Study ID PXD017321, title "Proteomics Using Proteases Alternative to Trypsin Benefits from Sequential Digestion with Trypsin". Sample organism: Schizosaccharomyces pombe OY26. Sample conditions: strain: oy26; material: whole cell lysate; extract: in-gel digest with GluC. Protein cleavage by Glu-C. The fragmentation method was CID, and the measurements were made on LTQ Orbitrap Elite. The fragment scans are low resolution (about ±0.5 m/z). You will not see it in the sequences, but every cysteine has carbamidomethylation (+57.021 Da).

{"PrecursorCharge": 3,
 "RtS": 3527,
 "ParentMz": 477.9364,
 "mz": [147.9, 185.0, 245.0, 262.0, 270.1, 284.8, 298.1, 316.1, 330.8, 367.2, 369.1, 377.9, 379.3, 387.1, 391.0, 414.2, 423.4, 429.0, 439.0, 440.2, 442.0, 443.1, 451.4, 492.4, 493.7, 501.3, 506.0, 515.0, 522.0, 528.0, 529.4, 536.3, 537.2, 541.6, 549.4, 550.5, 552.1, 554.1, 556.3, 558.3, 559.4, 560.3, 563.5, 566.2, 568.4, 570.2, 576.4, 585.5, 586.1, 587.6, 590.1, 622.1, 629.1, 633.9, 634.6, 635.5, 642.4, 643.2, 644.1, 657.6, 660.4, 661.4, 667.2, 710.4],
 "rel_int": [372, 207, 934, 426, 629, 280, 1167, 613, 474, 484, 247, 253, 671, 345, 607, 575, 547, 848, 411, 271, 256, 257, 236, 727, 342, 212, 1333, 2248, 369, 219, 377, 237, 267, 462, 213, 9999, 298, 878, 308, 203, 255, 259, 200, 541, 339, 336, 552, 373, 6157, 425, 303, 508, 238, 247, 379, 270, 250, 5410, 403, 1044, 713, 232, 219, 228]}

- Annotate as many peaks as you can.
  y6 at 576.4; b4 at 492.4; b6 at 660.4; b8++ at 429.0; b10++ at 515.0; b11++ at 550.5; b12++ at 586.1; b13++ at 643.2; y2-NH3 at 245.0; b10-H2O++ at 506.0; b6 13C at 661.4

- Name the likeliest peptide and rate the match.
  KHIIPAPVTAAANE (very high)

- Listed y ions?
  y6.

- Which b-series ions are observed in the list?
  b4, b6, b8, b10, b11, b12 and b13.

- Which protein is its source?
  Ribose-5-phosphate isomerase (rki1, Q9UTL3), residues 247 to 260.

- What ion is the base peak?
  What appears at m/z 550.5 is b11++, namely the first 11 residues (KHIIPAPVTAA), charge 2+.